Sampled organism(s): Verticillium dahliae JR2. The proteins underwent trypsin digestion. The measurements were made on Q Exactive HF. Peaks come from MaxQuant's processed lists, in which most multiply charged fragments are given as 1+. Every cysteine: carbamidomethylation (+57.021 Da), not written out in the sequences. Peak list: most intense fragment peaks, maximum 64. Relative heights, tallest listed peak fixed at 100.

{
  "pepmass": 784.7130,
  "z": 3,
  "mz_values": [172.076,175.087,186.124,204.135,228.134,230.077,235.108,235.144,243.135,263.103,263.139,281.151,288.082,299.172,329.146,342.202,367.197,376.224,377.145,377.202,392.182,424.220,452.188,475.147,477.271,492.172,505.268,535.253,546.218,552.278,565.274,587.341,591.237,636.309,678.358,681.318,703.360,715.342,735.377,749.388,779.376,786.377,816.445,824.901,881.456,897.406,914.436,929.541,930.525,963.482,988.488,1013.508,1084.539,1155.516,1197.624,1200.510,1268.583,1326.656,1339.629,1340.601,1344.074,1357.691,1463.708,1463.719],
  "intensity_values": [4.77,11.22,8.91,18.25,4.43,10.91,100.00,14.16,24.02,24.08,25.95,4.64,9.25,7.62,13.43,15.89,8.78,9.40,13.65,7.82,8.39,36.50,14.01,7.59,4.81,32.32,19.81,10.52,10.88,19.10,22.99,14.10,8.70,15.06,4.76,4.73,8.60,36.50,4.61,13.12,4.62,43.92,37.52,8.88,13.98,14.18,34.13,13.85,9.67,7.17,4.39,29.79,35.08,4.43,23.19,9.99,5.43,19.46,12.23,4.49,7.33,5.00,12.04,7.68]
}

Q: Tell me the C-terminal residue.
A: That is lysine (K).

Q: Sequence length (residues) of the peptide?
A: Its length is 21 residues.

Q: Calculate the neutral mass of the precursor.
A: (m/z − 1.00728) × 3 = 2351.117 Da.

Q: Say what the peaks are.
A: 204.135 y2 | 367.197 y3 | 424.220 y4 | 552.278 y5 | 715.342 y6 | 786.377 y7 | 914.436 y8 | 1013.508 y9 | 1084.539 y10 | 1197.624 y11 | 1326.656 y12 | 1463.719 y13 | 824.901 y15^2 | 881.456 y16^2 | 988.488 y18^2 | 263.103 b2 | 377.145 b3 | 492.172 b4 | 591.237 b5 | 1155.516 b10 | 1268.583 b11 | 1339.629 b12 | 186.124 y2-H2O | 535.253 y5-NH3 | 897.406 y8-NH3 | 475.147 b4-NH3 | 235.108 a2 | 228.134 int(VQ) | 230.077 int(ND) | 243.135 int(EL) | 299.172 int(IGQ) | 329.146 int(NDV) | 452.188 int(GQHE)

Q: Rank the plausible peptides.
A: DFNDVIGQHELAVQAYQGYGK
Posterior probability: 0.99

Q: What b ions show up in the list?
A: b2, b3, b4, b5, b10, b11 and b12.

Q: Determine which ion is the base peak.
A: m/z: 235.108 | Ion: a2 | Description: the first 2 residues (DF), charge 1+, minus CO

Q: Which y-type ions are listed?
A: y2, y3, y4, y5, y6, y7, y8, y9, y10, y11, y12, y13, y15, y16 and y18.

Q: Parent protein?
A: Carnitine O-acetyltransferase, mitochondrial (VDGE_09045, A0A444S5P3), residues 1141 to 1161; it is shared, with other genes numbering 1.